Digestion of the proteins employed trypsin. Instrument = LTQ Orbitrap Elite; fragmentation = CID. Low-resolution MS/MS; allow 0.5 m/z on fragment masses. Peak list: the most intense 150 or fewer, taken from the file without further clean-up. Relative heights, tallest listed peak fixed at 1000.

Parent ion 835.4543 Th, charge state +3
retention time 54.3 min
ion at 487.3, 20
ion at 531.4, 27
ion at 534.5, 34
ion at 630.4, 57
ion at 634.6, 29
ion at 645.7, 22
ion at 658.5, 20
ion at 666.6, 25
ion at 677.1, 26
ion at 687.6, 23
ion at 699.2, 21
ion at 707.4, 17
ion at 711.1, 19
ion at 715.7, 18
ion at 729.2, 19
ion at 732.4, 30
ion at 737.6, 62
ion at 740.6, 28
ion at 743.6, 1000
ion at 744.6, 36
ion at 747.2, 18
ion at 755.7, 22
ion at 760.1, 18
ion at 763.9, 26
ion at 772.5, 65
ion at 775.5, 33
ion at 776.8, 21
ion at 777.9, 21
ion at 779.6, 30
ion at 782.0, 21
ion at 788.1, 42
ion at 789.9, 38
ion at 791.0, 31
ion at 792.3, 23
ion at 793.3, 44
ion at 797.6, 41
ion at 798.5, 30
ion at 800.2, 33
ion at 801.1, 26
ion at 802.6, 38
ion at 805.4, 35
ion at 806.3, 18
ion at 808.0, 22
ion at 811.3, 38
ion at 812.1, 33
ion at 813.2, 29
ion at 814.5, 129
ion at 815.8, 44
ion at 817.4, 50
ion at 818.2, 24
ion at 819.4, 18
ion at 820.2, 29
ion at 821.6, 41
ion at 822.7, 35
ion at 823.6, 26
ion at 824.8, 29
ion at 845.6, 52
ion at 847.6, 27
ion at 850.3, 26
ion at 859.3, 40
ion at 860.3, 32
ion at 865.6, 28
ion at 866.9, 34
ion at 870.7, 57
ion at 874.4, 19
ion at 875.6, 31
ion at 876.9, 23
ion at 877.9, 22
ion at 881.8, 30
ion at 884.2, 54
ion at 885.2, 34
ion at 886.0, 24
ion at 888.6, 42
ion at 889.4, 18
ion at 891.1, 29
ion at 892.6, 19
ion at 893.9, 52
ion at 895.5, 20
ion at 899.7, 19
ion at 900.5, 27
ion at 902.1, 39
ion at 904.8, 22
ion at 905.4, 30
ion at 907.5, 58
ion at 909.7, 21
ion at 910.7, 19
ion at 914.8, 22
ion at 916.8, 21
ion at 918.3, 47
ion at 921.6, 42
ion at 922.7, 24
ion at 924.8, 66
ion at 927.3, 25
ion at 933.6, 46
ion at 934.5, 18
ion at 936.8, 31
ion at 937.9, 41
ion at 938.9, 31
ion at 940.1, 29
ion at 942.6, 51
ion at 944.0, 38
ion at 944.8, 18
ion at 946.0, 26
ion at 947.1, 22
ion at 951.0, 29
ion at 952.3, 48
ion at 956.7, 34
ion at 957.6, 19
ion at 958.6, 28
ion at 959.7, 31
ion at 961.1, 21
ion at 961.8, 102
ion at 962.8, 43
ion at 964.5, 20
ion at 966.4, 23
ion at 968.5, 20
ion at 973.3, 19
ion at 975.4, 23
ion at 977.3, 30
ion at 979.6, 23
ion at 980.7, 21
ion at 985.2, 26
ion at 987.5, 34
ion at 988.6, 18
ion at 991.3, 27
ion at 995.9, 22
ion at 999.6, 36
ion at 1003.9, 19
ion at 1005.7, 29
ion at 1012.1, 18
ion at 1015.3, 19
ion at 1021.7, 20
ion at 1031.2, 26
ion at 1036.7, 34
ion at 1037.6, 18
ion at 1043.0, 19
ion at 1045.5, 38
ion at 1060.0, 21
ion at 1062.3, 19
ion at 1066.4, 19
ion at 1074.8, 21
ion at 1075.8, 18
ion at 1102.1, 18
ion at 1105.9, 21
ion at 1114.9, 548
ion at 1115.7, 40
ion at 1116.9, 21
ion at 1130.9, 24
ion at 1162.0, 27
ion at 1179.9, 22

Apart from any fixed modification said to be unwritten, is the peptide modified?
Nope.

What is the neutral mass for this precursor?
In daltons, 2503.341, from (m/z − 1.00728) × 3.

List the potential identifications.
IYPGKNVGIGNDDSLFALVDGIVK
Est. probability: 0.99

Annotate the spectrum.
743.6 -> y7; 1114.9 -> y22 2+; 814.5 -> y8; 961.8 -> y9; 942.6 -> b9; 962.8 -> y9 isotope; 744.6 -> y7 isotope